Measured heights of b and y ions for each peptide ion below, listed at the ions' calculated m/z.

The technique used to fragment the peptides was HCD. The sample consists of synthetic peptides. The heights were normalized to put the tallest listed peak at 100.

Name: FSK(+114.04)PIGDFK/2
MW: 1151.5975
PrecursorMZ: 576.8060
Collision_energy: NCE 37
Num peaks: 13
147.113 19 y1
235.108 4 b2
294.181 43 y2
338.687 1 y6^2
409.208 6 y3
459.756 3 y7^2
466.230 26 y4
477.246 13 b3
503.272 3 y8^2
579.314 13 y5
676.366 100 y6
918.504 7 y7
1005.536 5 y8

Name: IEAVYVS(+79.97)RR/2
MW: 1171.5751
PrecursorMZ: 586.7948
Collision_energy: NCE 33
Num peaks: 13
175.119 42 y1
243.134 100 b2
314.171 98 b3
331.220 13 y2
380.679 2 y5^2
413.239 13 b4
465.731 5 y7^2
498.218 5 y3
597.287 5 y4
760.350 16 y5
859.419 6 y6
930.456 9 y7
1059.498 3 y8

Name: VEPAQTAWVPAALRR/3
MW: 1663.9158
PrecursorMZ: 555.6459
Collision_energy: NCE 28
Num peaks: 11
229.118 14 b2
342.219 3 y6^2
391.753 1 y7^2
484.793 6 y8^2
520.312 5 y9^2
570.835 14 y10^2
634.865 20 y11^2
670.383 15 y12^2
683.431 2 y6
718.910 100 y13^2
783.431 2 y14^2

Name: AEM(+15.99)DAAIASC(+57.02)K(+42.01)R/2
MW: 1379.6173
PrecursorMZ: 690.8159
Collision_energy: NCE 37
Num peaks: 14
175.119 14 y1
201.087 13 b2
345.224 4 y2
348.122 7 b3
463.149 13 b4
505.255 7 y3
534.186 9 b5
592.287 37 y4
605.224 8 b6
663.324 100 y5
776.408 75 y6
847.445 77 y7
918.483 25 y8
1033.510 34 y9

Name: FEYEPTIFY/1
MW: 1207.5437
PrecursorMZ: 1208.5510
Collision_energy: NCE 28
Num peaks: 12
277.118 32 b2
329.150 10 y2
440.182 25 b3
442.234 7 y3
543.281 2 y4
569.224 41 b4
640.334 100 y5
666.277 3 b5
767.325 17 b6
769.377 5 y6
880.409 32 b7
1027.477 11 b8

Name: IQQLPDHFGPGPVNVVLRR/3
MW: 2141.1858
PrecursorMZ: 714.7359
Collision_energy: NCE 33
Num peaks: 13
175.119 15 y1
242.150 37 b2
370.208 33 b3
483.293 3 b4
543.373 1 y4
553.843 2 y10^2
582.354 15 y11^2
655.888 13 y12^2
724.418 67 y13^2
781.931 6 y14^2
830.458 100 y15^2
887.000 24 y16^2
951.029 34 y17^2

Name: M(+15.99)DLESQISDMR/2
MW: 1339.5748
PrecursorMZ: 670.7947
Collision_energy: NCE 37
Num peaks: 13
175.119 20 y1
263.070 51 b2
306.159 100 y2
376.154 36 b3
421.186 5 y3
505.196 4 b4
508.218 16 y4
621.302 17 y5
749.361 12 y6
836.393 60 y7
965.436 48 y8
1078.520 18 y9
1193.547 7 y10

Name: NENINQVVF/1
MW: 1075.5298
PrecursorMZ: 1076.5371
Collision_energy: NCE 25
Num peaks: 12
244.093 19 b2
358.136 30 b3
364.223 2 y3
471.220 40 b4
492.282 5 y4
585.263 22 b5
606.325 7 y5
713.321 62 b6
719.409 1 y6
812.390 100 b7
833.452 2 y7
911.458 41 b8

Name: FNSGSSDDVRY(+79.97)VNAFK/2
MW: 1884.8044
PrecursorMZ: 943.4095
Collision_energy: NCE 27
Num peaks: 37
147.113 27 y1
262.119 19 b2
294.181 65 y2
349.151 8 b3
365.218 35 y3
406.172 4 b4
479.261 40 y4
493.204 4 b5
538.768 5 y8^2
578.330 5 y5
596.282 9 y9^2
653.795 2 y10^2
654.748 10 b11^2
695.263 16 b7
697.311 10 y11^2
704.282 8 b12^2
740.827 16 y12^2
761.304 31 b13^2
769.338 29 y13^2
796.823 65 b14^2
810.290 25 b8
812.854 100 y14^2
821.359 9 y6
869.875 36 y15^2
870.357 29 b15^2
909.358 4 b9
1065.460 6 b10
1076.529 44 y8
1191.556 21 y9
1306.583 6 y10
1308.489 7 b11
1393.615 8 y11
1407.558 25 b12
1521.601 15 b13
1537.668 3 y13
1592.638 22 b14
1624.700 3 y14

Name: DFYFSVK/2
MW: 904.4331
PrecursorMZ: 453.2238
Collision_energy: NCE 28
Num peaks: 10
147.113 17 y1
246.181 14 y2
263.103 36 b2
322.176 5 y5^2
333.213 31 y3
395.710 5 y6^2
426.166 3 b3
480.282 45 y4
643.345 100 y5
790.413 2 y6

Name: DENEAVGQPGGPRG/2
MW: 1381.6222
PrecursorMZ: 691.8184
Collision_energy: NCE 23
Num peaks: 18
245.077 7 b2
329.193 4 y3
359.120 9 b3
386.215 3 y4
443.236 3 y5
488.162 19 b4
540.289 100 y6
559.199 34 b5
569.784 8 y12^2
658.268 33 b6
668.347 11 y7
715.289 5 b7
725.369 97 y8
824.437 34 y9
843.348 16 b8
895.474 21 y10
1024.517 4 y11
1138.560 2 y12

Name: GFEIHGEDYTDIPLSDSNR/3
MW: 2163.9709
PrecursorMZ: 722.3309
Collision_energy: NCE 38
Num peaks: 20
175.119 11 y1
205.097 7 b2
289.162 2 y2
334.140 8 b3
376.194 32 y3
394.698 15 y7^2
447.224 2 b4
491.221 8 y4
578.253 53 y5
584.283 13 b5
641.304 5 b6
691.337 29 y6
770.347 11 b7
788.390 100 y7
885.374 14 b8
901.474 4 y8
1016.501 3 y9
1048.437 6 b9
1149.485 1 b10
1264.512 20 b11

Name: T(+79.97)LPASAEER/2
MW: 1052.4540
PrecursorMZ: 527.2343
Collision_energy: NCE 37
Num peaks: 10
175.119 17 y1
295.105 1 b2
304.162 22 y2
380.185 48 y7^2
433.204 4 y3
504.241 7 y4
591.273 50 y5
662.310 69 y6
759.363 100 y7
872.447 11 y8